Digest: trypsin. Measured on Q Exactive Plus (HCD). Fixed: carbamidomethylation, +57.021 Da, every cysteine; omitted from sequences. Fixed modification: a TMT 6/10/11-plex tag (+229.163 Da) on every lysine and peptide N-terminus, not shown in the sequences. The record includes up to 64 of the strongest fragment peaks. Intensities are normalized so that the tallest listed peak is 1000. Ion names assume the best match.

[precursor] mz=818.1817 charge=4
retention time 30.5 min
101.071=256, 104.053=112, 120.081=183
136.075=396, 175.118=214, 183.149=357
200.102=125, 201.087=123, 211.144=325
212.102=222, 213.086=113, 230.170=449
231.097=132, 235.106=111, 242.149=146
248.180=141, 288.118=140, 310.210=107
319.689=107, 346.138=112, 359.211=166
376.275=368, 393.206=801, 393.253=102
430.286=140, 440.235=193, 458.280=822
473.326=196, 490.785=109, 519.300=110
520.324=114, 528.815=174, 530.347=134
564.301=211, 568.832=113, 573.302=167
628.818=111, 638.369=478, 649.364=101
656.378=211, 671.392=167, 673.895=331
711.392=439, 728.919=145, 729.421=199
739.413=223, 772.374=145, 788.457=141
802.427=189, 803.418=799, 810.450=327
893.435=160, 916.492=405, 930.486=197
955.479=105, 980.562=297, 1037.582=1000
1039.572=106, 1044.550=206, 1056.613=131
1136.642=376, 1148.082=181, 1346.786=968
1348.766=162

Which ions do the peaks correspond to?
175.118 y(1)+ +R, 440.235 y(3)+ +HQ, 711.392 y(6)+ +GTL, 810.450 y(7)+ +V, 980.562 y(9)+ +GI, 490.785 y(9)++, 1037.582 y(10)+ +G, 519.300 y(10)++, 1136.642 y(11)+ +V, 568.832 y(11)++, 1346.786 y(13)+ +PL, 673.895 y(13)++, 359.211 b(1)+ +E, 458.280 b(2)+ +V, 656.378 b(4)+ +PT, 803.418 b(5)+ +M(ox), 916.492 b(6)+ +L, 1044.550 b(7)+ +Q, 728.919 y(14)-H2O++, 729.421 y(14)-NH3++, 638.369 b(4)-H2O+, 739.413 b(5)-CH4SO+, 430.286 a(2)+, 183.149 int. PL-CO, 200.102 int. AQ, 201.087 int. AE, 211.144 int. PL, 213.086 int. TE-H2O, 231.097 int. TE, 235.106 int. YA, 242.149 int. LQ, 288.118 int. ESA, 310.210 int. PLV, 101.071 imm Q, 104.053 imm M, 136.075 imm Y, 230.170 cleaved tag

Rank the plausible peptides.
- EVPTM(ox)LQTESAEYAQPLVGGIVGTLHQR | confident

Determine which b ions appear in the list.
b1, b2, b4, b5, b6 and b7.